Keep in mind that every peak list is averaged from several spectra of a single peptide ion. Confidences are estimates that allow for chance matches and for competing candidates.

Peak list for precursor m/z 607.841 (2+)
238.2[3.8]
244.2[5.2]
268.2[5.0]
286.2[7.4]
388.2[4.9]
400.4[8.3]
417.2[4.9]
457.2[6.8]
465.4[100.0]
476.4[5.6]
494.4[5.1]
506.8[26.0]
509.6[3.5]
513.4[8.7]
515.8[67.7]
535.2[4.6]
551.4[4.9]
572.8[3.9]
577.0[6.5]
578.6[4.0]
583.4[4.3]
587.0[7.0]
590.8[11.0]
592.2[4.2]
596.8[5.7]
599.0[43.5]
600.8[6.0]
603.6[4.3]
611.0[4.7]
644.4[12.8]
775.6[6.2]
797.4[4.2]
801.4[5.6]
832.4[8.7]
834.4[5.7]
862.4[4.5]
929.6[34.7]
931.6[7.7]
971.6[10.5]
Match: LATPGMMIRPK
Probability: 99%
Modified residues: none; Theoretical neutral mass: 1213.6675 Da; Intensity explained: 74%; Cleavages seen: 9 of 10; Residues whose order the peaks leave open: P10-K11
Ions assigned:
238.2[3.8] n/a
244.2[5.2] y2
268.2[5.0] b3-H2O
286.2[7.4] b3
388.2[4.9] n/a
400.4[8.3] y3
417.2[4.9] n/a
457.2[6.8] n/a
465.4[100.0] y8++
476.4[5.6] n/a
494.4[5.1] n/a
506.8[26.0] y9-H2O++
509.6[3.5] n/a
513.4[8.7] y4
515.8[67.7] y9++
535.2[4.6] n/a
551.4[4.9] y10++
572.8[3.9] n/a
577.0[6.5] n/a
578.6[4.0] n/a
583.4[4.3] n/a
587.0[7.0] n/a
590.8[11.0] n/a
592.2[4.2] n/a
596.8[5.7] n/a
599.0[43.5] parent-H2O++
600.8[6.0] n/a
603.6[4.3] n/a
611.0[4.7] n/a
644.4[12.8] y5
775.6[6.2] y6
797.4[4.2] b8-H2O
801.4[5.6] n/a
832.4[8.7] y7
834.4[5.7] n/a
862.4[4.5] n/a
929.6[34.7] y8
931.6[7.7] n/a
971.6[10.5] b9

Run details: The sample material stems from Danio rerio. Precursor fragmentation: CID. MS2 resolution: low (0.5 m/z tolerance).